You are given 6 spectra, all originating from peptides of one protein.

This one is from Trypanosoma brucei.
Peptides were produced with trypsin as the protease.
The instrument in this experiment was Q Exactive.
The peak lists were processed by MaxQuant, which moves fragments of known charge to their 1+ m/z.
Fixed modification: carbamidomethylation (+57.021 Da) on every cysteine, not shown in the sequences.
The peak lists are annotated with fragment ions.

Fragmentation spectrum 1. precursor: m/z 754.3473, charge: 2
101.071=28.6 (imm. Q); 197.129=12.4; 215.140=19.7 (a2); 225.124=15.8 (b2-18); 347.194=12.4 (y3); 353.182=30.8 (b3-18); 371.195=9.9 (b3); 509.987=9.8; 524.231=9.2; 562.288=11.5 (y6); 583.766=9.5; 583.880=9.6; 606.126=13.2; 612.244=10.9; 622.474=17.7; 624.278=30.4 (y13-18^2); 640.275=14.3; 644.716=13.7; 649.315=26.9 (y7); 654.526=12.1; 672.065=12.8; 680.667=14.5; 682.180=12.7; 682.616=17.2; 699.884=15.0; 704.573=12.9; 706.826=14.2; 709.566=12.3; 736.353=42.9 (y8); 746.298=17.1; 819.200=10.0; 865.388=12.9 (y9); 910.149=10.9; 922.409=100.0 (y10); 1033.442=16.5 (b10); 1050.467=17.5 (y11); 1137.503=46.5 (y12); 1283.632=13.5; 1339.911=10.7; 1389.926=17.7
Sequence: ELQSQGESSSGAAEK - 99%

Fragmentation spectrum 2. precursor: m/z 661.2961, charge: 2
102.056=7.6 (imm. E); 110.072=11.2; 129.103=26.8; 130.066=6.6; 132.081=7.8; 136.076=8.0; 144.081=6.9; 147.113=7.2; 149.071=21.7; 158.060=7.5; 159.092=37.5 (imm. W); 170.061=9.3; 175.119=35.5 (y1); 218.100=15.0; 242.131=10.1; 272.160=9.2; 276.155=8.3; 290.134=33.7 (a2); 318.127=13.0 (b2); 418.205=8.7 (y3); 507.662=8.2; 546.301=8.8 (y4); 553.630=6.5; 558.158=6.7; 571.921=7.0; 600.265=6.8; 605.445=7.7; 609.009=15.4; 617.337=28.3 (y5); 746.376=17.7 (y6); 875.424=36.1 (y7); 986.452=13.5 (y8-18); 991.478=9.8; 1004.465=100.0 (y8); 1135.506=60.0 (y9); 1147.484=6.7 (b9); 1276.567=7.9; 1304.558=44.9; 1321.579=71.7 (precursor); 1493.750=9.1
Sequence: WMEEEAKQDR - 99%

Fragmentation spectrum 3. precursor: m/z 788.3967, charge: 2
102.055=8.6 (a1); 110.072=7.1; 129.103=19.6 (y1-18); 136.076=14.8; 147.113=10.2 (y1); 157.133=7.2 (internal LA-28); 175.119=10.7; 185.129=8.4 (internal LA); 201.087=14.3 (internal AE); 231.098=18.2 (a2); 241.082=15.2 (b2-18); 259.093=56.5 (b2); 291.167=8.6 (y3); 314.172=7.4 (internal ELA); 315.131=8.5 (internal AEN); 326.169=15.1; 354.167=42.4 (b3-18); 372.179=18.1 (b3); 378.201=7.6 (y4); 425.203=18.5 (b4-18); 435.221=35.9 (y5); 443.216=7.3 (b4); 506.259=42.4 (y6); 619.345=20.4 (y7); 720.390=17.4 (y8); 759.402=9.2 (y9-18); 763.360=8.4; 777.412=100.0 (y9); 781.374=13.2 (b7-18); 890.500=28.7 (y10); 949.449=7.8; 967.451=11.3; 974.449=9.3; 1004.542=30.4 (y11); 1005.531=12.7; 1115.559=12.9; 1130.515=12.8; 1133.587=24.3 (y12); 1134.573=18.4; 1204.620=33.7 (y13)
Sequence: EELAENLGTIAGSGSK - 99%

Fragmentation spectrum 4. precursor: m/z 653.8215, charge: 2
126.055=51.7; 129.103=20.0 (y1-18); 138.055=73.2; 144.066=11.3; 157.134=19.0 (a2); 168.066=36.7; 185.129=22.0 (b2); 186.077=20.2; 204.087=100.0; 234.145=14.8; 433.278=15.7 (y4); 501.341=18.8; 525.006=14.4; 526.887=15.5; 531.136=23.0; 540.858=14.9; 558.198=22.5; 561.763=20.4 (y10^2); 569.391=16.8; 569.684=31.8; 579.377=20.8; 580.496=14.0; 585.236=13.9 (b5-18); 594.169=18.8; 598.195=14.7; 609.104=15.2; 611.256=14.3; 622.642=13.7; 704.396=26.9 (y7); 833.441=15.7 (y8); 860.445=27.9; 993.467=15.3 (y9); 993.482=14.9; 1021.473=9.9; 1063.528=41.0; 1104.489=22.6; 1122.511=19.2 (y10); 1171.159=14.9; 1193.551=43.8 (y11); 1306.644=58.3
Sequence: IAECEGVDKGTK - 99%

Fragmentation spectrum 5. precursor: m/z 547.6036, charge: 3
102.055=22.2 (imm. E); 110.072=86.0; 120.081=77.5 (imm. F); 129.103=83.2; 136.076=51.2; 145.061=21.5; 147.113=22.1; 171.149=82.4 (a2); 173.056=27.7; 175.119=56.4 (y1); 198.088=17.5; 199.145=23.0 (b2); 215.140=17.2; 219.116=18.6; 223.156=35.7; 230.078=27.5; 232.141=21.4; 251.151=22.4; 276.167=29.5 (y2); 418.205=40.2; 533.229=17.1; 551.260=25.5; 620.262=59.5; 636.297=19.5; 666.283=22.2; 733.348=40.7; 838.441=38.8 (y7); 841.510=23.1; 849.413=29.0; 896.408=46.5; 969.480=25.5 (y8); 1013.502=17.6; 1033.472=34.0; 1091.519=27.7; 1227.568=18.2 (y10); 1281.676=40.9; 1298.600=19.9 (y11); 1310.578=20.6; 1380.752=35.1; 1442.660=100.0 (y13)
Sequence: VVGSAEEMGFKTETR - 99%

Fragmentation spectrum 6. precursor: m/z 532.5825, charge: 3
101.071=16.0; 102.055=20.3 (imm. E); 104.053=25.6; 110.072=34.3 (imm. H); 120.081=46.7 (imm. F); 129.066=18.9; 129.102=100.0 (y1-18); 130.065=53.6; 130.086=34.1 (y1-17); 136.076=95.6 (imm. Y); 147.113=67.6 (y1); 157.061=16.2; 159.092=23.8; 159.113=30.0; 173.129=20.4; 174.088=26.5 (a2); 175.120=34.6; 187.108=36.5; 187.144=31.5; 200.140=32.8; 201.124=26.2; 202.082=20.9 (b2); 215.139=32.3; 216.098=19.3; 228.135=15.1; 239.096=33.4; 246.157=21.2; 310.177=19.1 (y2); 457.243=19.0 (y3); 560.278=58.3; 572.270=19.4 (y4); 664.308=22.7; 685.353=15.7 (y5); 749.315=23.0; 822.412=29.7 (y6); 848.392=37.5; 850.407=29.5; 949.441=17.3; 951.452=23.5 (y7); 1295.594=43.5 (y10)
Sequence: NSVTNEEHIDFYK - 99%

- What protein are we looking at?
  Heat shock protein, mitochondrial, putative (Tb11.02.0250, Q386P5).

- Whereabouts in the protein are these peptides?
  VVGSAEEMGFKTETR (110-124), EELAENLGTIAGSGSK (201-216), ELQSQGESSSGAAEK (221-235), IAECEGVDKGTK (280-291), NSVTNEEHIDFYK (343-355), WMEEEAKQDR (463-472).

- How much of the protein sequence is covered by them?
  81 of 753 residues covered (11%).